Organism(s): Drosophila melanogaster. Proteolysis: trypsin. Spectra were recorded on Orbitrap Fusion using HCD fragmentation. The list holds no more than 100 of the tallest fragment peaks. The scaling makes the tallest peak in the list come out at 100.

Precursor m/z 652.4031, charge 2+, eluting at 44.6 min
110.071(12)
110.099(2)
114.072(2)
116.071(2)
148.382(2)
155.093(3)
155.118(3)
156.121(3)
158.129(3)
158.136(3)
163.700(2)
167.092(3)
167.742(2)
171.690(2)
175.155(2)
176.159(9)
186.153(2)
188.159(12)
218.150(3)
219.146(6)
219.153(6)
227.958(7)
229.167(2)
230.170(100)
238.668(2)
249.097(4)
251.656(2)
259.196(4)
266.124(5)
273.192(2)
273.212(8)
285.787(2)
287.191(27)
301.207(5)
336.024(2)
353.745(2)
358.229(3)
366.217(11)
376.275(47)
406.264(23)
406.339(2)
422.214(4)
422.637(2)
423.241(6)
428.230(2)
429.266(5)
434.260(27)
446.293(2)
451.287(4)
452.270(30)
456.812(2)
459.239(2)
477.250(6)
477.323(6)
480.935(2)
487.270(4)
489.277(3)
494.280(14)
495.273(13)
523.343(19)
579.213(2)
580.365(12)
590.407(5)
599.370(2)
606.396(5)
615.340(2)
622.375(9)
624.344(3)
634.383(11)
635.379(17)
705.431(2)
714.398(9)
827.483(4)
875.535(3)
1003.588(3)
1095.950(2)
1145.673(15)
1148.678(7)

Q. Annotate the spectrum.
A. 376.275 y1 +K(tmt), 477.323 y2 +T, 590.407 y3 +L, 705.431 y4 +N(deam), 875.535 y6 +VA, 1003.588 y7 +Q, 301.207 b1 +(tmt)-A, 429.266 b2 +Q, 599.370 b4 +VA, 714.398 b5 +N(deam), 827.483 b6 +L, 273.212 a1, 230.170 tag ion

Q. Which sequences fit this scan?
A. (tmt)-AQVAN(deam)LTK(tmt) [99%]

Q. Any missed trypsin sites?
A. Zero.

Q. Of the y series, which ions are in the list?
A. y1, y2, y3, y4, y6 and y7.

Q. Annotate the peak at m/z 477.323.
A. Assignment for m/z 477.323: y2, i.e. the last 2 residues (TK), charge 1+.

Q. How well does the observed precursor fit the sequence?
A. Theoretical m/z 652.4029; mass error +0.3 ppm.